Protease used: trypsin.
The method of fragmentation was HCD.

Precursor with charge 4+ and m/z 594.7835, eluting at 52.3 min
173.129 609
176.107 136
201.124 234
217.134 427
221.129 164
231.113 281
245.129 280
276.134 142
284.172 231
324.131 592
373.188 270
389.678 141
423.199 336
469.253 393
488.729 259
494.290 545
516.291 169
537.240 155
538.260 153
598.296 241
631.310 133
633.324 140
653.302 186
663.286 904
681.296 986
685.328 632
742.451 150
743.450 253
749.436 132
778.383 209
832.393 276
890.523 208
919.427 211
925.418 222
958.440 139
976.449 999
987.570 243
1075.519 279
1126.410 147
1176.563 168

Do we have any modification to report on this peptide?
No modification to report.

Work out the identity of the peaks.
173.129 int(TV-CO), 201.124 int(TV), 217.134 int(PF-CO), 245.129 int(PF), 276.134 int(FQ), 284.172 y2, 324.131 b3, 373.188 int(PFQ), 389.678 b8²⁺, 423.199 b4, 469.253 y5, 488.729 y10²⁺, 537.240 b5, 538.260 y11²⁺, 598.296 y6, 653.302 a7, 663.286 b7-H2O, 681.296 b7, 685.328 y7, 832.393 y8, 919.427 y9, 925.418 b9, 958.440 y10-H2O, 976.449 y10, 1075.519 y11, 1176.563 y12

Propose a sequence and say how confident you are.
DAHVNGSPFQFTVGSFSEGGAHK (prob. 99%)

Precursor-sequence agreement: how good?
The calculated value is m/z 594.7805, and the resulting error is +5.0 ppm.

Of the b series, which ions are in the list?
b3, b4, b5, b7, b8 and b9.

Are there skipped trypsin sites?
Zero missed sites.

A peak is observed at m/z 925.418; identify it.
The peak at m/z 925.418 belongs to b9, i.e. the first 9 residues (DAHVNGSPF), charge 1+.